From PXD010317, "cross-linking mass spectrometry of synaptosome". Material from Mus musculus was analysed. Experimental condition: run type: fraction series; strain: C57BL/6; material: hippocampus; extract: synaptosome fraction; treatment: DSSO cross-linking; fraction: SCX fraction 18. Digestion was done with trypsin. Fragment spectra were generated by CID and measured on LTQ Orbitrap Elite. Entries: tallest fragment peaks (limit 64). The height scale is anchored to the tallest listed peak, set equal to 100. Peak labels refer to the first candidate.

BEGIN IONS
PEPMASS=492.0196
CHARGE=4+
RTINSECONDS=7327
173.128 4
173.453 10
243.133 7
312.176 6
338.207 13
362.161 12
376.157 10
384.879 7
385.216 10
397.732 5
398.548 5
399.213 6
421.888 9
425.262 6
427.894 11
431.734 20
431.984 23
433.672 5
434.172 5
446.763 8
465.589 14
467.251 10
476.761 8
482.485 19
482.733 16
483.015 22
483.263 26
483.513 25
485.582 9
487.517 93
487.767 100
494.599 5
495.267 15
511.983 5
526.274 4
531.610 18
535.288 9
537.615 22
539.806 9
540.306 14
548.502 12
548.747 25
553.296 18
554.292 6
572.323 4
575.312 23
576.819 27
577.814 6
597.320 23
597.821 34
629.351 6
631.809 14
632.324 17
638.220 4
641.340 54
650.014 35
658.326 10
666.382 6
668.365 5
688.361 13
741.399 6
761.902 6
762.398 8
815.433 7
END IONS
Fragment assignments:
y2 +HR: 312.176
y3 +L: 425.262
y4 +F: 572.323
y5 +G: 629.351
y8²⁺ +HSV: 476.761
y10²⁺ +SI: 576.819
y10³⁺: 384.879
y11²⁺ +E: 641.340
y11³⁺: 427.894
y12³⁺ +I: 465.589
y13²⁺ +S: 741.399
y13³⁺: 494.599
y14³⁺ +E: 537.615
y15³⁺ +L: 575.312
y15⁴⁺: 431.734
y11-H2O²⁺: 632.324
b3-NH3: 338.207
b4-NH3: 467.251
b5-H2O: 553.296
b6-H2O: 666.382
b13-H2O²⁺: 688.361
b14-H2O²⁺: 761.902
b14-NH3²⁺: 762.398
prec-H2O⁴⁺: 487.517
prec-NH3⁴⁺: 487.767
internal LE: 243.133
y15⁴⁺ iso1: 431.984
Candidates, best first:
- QILESIESIHSVGFLHR, 99%
Formula: C88H141N25O26
Bonds covered: 11 of 16
Protein: Tau-tubulin kinase 2 (Ttbk2, Q3UVR3)
Observed mass: 1964.049 Da
Residues the ladder does not order: Q1-I2, S8-I9, H10-V12, H16-R17